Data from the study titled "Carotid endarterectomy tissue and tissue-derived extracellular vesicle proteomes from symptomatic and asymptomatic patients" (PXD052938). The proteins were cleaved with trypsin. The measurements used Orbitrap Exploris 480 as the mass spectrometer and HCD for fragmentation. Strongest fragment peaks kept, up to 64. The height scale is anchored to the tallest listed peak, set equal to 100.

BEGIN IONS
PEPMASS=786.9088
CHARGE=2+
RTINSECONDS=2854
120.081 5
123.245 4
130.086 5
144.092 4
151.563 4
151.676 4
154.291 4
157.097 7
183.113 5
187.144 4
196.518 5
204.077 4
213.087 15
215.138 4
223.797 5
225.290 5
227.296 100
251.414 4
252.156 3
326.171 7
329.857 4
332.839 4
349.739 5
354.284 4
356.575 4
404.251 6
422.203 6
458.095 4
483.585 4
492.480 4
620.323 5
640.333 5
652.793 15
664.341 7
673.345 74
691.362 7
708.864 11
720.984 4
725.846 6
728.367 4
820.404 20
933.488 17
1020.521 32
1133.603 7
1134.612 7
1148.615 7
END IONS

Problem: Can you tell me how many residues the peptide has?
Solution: Number of residues: 16.

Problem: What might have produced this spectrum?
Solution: VGAPDLSLEASEGSIK (0.99)

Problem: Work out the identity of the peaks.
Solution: 130.09 is y(1)-NH3, 157.10 is b(2), 213.09 is int. PD, 326.17 is int. PDL, 404.25 is y(4), 422.20 is b(5)-H2O, 620.32 is y(6), 640.33 is b(7), 664.34 is y(13)-H2O++, 673.35 is y(13)++, 691.36 is y(7), 708.86 is y(14)++, 728.37 is y(15)-H2O++, 820.40 is y(8), 933.49 is y(9), 1020.52 is y(10), 1133.60 is y(11), 1134.61 is y(11) 13C

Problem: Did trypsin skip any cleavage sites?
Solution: Zero.

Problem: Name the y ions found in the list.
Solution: y4, y6, y7, y8, y9, y10, y11, y13 and y14.

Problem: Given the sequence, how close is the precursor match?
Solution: We calculate m/z 786.9094, so the error is -0.8 ppm.